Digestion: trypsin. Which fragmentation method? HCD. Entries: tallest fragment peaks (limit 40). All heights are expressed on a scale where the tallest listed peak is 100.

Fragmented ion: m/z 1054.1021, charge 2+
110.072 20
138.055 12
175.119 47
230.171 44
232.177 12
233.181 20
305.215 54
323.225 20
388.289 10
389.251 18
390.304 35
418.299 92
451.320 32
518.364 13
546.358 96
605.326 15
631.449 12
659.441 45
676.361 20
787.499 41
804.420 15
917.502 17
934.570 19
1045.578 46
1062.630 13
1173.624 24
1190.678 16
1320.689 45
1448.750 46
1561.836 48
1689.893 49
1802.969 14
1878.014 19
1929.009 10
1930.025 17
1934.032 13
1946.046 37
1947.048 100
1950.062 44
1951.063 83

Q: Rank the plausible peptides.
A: [TMTpro]-LQIQFQQLQASETLR
How sure: near certain, 99%

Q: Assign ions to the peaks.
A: 175.119 y(1) | 305.215 tag ion | 389.251 y(3) | 390.304 a(1) | 418.299 b(1) | 518.364 a(2) | 546.358 b(2) | 605.326 y(5) | 631.449 a(3) | 659.441 b(3) | 676.361 y(6) | 787.499 b(4) | 804.420 y(7) | 917.502 y(8) | 934.570 b(5) | 1062.630 b(6) | 1173.624 y(10) | 1190.678 b(7) | 1320.689 y(11) | 1448.750 y(12) | 1561.836 y(13) | 1689.893 y(14) | 1802.969 b(13)-NH3

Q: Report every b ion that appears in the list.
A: b1, b2, b3, b4, b5, b6 and b7.

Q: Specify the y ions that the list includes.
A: y1, y3, y5, y6, y7, y8, y10, y11, y12, y13 and y14.

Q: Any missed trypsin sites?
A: Missed cleavages: none.